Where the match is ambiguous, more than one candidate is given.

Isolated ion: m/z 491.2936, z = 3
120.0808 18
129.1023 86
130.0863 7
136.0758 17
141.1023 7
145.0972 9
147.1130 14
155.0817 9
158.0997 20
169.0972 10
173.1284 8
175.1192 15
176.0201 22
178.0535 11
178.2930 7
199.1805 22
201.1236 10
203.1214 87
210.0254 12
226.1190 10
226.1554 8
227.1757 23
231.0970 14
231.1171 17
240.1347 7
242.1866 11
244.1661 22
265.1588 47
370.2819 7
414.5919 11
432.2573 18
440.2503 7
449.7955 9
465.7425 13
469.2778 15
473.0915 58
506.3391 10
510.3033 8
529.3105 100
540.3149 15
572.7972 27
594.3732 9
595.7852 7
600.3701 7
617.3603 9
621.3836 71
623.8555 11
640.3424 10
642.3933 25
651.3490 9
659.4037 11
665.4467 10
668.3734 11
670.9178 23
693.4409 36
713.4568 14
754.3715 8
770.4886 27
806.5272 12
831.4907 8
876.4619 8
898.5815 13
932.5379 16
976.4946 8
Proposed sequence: MVTEIKKIPGISR [0.99]
Mods: none | Elemental formula: C65H118N18O18S | Calculated monoisotopic mass: 1470.8592 Da | Explained intensity: 41% | Bond coverage: 9 of 12 | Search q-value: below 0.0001 | Organism: Mus musculus | Measured neutral mass: 1470.859 Da
Peak annotations: 175.1192 (y1+ +R), 432.2573 (y4+ +GIS), 529.3105 (y5+ +P), 265.1588 (y5++), 642.3933 (y6+ +I), 770.4886 (y7+ +K), 898.5815 (y8+ +K), 449.7955 (y8++), 506.3391 (y9++ +I), 621.3836 (y11++ +TE), 414.5919 (y11+++), 670.9178 (y12++ +V), 231.1171 (b2+ +MV), 540.3149 (b10-H2O++), 203.1214 (a2+), 370.2819 (int IKK)

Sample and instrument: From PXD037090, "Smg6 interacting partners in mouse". The sample analysed here came from Mus musculus. Recorded for this sample: material: chromatoid body from testis; genotype: control (Smg6 floxed, Ngn3-Cre negative); extract: DDX4 immunoprecipitation (chromatoid body isolation). The proteins were cleaved with trypsin. The peptide ions were fragmented by HCD; the mass spectrometer was LTQ Orbitrap Elite.